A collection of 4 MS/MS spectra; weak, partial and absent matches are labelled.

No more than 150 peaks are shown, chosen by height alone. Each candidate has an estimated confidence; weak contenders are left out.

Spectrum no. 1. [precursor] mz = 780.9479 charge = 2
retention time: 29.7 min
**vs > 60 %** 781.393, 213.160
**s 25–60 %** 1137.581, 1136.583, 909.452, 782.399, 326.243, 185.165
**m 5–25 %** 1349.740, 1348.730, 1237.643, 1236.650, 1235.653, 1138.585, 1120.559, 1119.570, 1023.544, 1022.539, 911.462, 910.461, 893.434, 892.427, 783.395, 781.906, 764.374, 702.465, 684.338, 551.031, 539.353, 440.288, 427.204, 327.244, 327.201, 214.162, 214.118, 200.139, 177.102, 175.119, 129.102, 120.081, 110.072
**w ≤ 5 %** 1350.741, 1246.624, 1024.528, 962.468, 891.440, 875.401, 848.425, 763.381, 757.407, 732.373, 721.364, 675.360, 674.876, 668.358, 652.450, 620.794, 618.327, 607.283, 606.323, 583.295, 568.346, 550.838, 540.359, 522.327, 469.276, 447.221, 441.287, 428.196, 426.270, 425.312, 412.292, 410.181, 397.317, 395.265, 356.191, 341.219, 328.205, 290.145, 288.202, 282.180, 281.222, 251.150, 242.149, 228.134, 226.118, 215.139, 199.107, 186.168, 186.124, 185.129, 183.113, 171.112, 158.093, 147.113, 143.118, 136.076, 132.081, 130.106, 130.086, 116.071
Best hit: LVIVNLQPTK(+27.99)HDR
Confidence in the match: 0.90
Modifications: formylation on K10
Peak labels: 110.072 -> immonium H; 158.093 -> y1-NH3; 171.112 -> int PT-CO; 175.119 -> y1; 185.165 -> a2; 186.124 -> int VN-CO; 186.168 -> a2 13C; 199.107 -> int PT; 200.139 -> int NL-CO; 213.160 -> b2; 214.118 -> int VN; 214.162 -> b2 13C; 226.118 -> int QP; 228.134 -> int NL; 242.149 -> int LQ; 290.145 -> y2; 326.243 -> b3; 327.201 -> int IVN; 327.244 -> b3 13C; 328.205 -> int IVN 13C; 356.191 -> int NLQ; 397.317 -> a4; 410.181 -> y3-NH3; 425.312 -> b4; 426.270 -> int VIVN; 427.204 -> y3; 440.288 -> int IVNL; 441.287 -> int IVNL 13C; 522.327 -> b5-NH3; 539.353 -> b5; 540.359 -> b5 13C; 583.295 -> y4; 607.283 -> int PTK(+27.99)HD; 618.327 -> y10^2; 674.876 -> y11^2; 684.338 -> y5; 763.381 -> y6-H2O; 764.374 -> y6-NH3; 891.440 -> y7-H2O; 892.427 -> y7-NH3; 893.434 -> y7-NH3 13C; 909.452 -> y7; 910.461 -> y7 13C; 911.462 -> y7 13C2; 1022.539 -> y8; 1023.544 -> y8 13C; 1136.583 -> y9; 1137.581 -> y9 13C; 1138.585 -> y9 13C2; 1235.653 -> y10; 1236.650 -> y10 13C; 1237.643 -> y10 13C2; 1348.730 -> y11; 1349.740 -> y11 13C; 1350.741 -> y11 13C2

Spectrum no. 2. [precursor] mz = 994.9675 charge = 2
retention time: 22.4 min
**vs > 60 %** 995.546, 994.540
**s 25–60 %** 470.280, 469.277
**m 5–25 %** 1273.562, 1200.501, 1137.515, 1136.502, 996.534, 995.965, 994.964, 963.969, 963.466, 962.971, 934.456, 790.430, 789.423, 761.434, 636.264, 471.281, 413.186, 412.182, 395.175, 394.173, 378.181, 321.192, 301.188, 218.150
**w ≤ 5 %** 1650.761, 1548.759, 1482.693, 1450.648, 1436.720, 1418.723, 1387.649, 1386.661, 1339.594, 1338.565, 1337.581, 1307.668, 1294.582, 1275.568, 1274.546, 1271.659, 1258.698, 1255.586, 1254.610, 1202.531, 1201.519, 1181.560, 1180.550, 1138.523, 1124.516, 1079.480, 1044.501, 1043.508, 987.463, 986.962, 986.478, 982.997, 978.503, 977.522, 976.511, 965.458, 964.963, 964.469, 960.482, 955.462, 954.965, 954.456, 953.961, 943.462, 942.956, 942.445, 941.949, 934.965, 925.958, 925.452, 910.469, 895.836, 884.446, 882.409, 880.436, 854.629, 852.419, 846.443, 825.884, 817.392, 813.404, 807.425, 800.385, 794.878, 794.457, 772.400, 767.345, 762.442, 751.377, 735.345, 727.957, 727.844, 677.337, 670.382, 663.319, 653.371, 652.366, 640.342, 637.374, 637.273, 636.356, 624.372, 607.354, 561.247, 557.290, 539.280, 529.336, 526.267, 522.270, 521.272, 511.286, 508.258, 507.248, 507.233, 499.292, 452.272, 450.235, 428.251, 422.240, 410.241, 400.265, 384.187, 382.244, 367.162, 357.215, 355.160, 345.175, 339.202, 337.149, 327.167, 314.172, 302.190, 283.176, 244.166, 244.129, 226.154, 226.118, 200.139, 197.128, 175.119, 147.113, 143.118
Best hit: no reliable match

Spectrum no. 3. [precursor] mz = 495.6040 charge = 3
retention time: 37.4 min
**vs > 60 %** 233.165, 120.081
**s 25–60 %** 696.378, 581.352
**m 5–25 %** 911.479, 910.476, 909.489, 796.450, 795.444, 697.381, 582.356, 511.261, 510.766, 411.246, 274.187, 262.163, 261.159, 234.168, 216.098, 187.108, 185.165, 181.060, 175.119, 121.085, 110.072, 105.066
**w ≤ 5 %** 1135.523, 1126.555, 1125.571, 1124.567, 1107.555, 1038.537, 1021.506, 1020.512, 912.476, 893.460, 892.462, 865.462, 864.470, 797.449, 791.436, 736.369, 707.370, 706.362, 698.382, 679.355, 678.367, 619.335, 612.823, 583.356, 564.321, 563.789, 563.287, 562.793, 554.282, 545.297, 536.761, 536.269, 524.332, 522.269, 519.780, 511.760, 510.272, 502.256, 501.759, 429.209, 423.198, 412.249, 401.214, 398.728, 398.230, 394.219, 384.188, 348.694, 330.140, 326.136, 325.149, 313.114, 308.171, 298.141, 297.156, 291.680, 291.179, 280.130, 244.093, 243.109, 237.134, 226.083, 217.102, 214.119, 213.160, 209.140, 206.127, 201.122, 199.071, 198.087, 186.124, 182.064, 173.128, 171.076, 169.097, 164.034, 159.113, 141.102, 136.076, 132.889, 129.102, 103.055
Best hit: FLVSQN(+0.98)VDGLHVR
Confidence in the match: 0.65
Other candidates: FLVSQ(+0.98)NVDGLHVR 0.20
Positional isomers that this scan does not fully resolve.
Peak labels (top candidate): 110.072 -> immonium H; 120.081 -> immonium F; 121.085 -> immonium F 13C; 159.113 -> int VS-CO; 169.097 -> int VS-H2O; 175.119 -> y1; 185.165 -> int LV-CO; 187.108 -> int VS; 198.087 -> int SQ-H2O; 206.127 -> y3^2; 209.140 -> int HV-CO; 213.160 -> int LV; 216.098 -> int SQ; 217.102 -> int SQ 13C; 233.165 -> a2; 234.168 -> a2 13C; 237.134 -> int HV; 244.093 -> int QN(+0.98); 261.159 -> b2; 262.163 -> b2 13C; 274.187 -> y2; 291.179 -> y5^2; 291.680 -> y5^2 13C; 308.171 -> int GLH; 348.694 -> y6^2; 394.219 -> y3-NH3; 398.230 -> y7^2; 398.728 -> y7^2 13C; 411.246 -> y3; 412.249 -> y3 13C; 423.198 -> int DGLH; 510.766 -> y9-H2O^2; 511.261 -> y9-NH3^2; 511.760 -> y9-NH3^2 13C; 524.332 -> y4; 554.282 -> y10-H2O^2; 563.287 -> y10^2; 563.789 -> y10^2 13C; 564.321 -> y5-NH3; 581.352 -> y5; 582.356 -> y5 13C; 583.356 -> y5 13C2; 612.823 -> y11^2; 678.367 -> y6-H2O; 679.355 -> y6-NH3; 696.378 -> y6; 697.381 -> y6 13C; 698.382 -> y6 13C2; 795.444 -> y7; 796.450 -> y7 13C; 797.449 -> y7 13C2; 892.462 -> y8-H2O; 893.460 -> y8-H2O 13C; 910.476 -> y8; 911.479 -> y8 13C; 912.476 -> y8 13C2; 1020.512 -> y9-H2O; 1021.506 -> y9-NH3; 1038.537 -> y9; 1107.555 -> y10-H2O; 1125.571 -> y10

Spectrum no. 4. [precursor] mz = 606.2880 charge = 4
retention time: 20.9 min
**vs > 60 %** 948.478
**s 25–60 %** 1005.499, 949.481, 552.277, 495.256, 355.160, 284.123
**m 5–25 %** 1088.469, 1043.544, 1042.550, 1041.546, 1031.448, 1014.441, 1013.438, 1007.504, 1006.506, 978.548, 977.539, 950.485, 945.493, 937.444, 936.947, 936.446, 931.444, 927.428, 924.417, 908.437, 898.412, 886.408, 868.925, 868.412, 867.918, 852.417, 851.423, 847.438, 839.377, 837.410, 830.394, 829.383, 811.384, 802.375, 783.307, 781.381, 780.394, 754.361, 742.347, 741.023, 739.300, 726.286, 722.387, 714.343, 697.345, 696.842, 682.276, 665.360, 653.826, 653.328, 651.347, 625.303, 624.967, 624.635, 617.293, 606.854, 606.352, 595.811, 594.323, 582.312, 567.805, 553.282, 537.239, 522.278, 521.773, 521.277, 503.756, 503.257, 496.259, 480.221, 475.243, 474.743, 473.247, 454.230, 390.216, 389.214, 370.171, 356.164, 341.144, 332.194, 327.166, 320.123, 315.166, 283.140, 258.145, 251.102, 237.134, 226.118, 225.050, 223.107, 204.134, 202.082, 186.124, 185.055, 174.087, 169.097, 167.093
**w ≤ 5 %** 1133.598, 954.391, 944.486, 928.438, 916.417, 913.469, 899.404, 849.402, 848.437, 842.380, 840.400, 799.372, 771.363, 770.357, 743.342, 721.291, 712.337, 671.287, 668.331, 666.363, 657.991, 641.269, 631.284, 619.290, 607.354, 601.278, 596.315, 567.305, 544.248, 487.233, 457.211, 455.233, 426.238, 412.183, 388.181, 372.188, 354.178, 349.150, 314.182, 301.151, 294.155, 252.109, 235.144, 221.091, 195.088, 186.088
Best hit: NSSYVHGGLDSNGK(+58.01)PADAVYGQK
Confidence in the match: 0.65
Peak labels: 174.087 -> a2; 185.055 -> b2-NH3; 202.082 -> b2; 252.109 -> int HGG; 258.145 -> y2-NH3; 284.123 -> int PAD; 294.155 -> int VHG; 314.182 -> y3-H2O; 315.166 -> y3-NH3; 332.194 -> y3; 349.150 -> int YGQ; 355.160 -> int PADA; 356.164 -> int PADA 13C; 454.230 -> int PADAV; 455.233 -> int PADAV 13C; 474.743 -> y9^2; 475.243 -> y9^2 13C; 487.233 -> int SYVH; 495.256 -> y4; 496.259 -> y4 13C; 594.323 -> y5; 617.293 -> int PADAVY; 624.635 -> y18^3; 624.967 -> y18^3 13C; 625.303 -> y18^3 13C2; 653.328 -> y12^2; 653.826 -> y12^2 13C; 665.360 -> y6; 666.363 -> y6 13C; 671.287 -> b6-NH3; 696.842 -> y13^2; 697.345 -> y13^2 13C; 741.023 -> y21^3; 754.361 -> y14^2; 780.394 -> y7; 802.375 -> y15-NH3^2; 851.423 -> y8; 867.918 -> y17^2; 868.412 -> y17^2 13C; 898.412 -> b9-NH3; 927.428 -> y18-H2O^2; 931.444 -> y9-NH3; 936.446 -> y18^2; 936.947 -> y18^2 13C; 937.444 -> y18^2 13C2; 948.478 -> y9; 949.481 -> y9 13C; 950.485 -> y9 13C2; 1013.438 -> b10-NH3; 1014.441 -> b10-NH3 13C

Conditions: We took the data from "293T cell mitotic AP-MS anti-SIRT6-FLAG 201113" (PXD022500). This sample is of Homo sapiens origin. Enzyme: trypsin. Instrument: Q Exactive HF (fragmentation by HCD).